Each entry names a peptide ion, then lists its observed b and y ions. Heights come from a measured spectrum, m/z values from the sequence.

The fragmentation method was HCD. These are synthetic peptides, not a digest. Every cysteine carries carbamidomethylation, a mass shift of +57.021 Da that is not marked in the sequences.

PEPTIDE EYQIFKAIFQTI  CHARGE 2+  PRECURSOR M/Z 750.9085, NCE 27
132.10 185 [y1]
233.15 999 [y2]
293.11 129 [b2]
361.21 170 [y3]
421.17 671 [b3]
440.73 25 [b7++]
508.28 166 [y4]
534.26 263 [b4]
570.81 32 [b9++]
604.86 23 [y10++]
621.36 30 [y5]
634.84 71 [b10++]
681.32 155 [b5]
685.36 156 [b11++]
692.40 37 [y6]
809.42 51 [b6]
820.49 237 [y7]
880.46 299 [b7]
967.56 553 [y8]
993.54 709 [b8]
1080.65 330 [y9]
1140.61 325 [b9]
1208.70 118 [y10]
1268.67 312 [b10]
1369.72 29 [b11]

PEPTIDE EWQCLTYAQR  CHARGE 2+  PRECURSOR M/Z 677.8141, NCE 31
175.12 174 [y1]
303.18 137 [y2]
316.13 100 [b2]
374.21 331 [y3]
444.19 61 [b3]
456.22 12 [y7++]
520.25 66 [y8++]
537.28 463 [y4]
604.22 18 [b4]
638.33 905 [y5]
717.30 6 [b5]
751.41 521 [y6]
911.44 999 [y7]
1039.50 506 [y8]

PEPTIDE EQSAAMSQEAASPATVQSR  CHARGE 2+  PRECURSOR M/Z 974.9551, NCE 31
175.12 78 [y1]
258.11 151 [b2]
262.15 97 [y2]
345.14 78 [b3]
390.21 222 [y3]
416.18 73 [b4]
487.21 150 [b5]
489.28 96 [y4]
590.33 104 [y5]
618.26 99 [b6]
661.36 59 [y6]
705.29 35 [b7]
758.42 999 [y7]
845.45 801 [y8]
916.48 565 [y9]
987.52 665 [y10]
1116.56 578 [y11]
1244.62 370 [y12]
1331.66 969 [y13]
1462.70 503 [y14]
1533.73 335 [y15]
1604.77 71 [y16]
1691.80 130 [y17]

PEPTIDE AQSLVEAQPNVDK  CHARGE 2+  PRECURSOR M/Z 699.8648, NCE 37
147.11 441 [y1]
200.10 422 [b2]
262.14 96 [y2]
287.14 230 [b3]
361.21 64 [y3]
400.22 61 [b4]
572.30 888 [y5]
699.37 849 [b7]
700.36 999 [y6]
771.40 122 [y7]
900.44 181 [y8]
999.51 110 [y9]
1199.63 120 [y11]

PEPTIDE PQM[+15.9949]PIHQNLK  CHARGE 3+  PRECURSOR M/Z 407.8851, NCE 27
147.11 527 [y1]
226.12 539 [b2]
260.20 115 [y2]
320.18 445 [y5++]
360.68 138 [b6++]
373.15 559 [b3]
374.24 192 [y3]
376.72 67 [y6++]
424.71 238 [b7++]
425.25 426 [y7++]
470.21 114 [b4]
481.73 915 [b8++]
498.77 450 [y8++]
502.30 508 [y4]
538.27 201 [b9++]
562.80 326 [y9++]
583.29 213 [b5]
639.36 999 [y5]
720.35 120 [b6]
752.44 100 [y6]
849.49 552 [y7]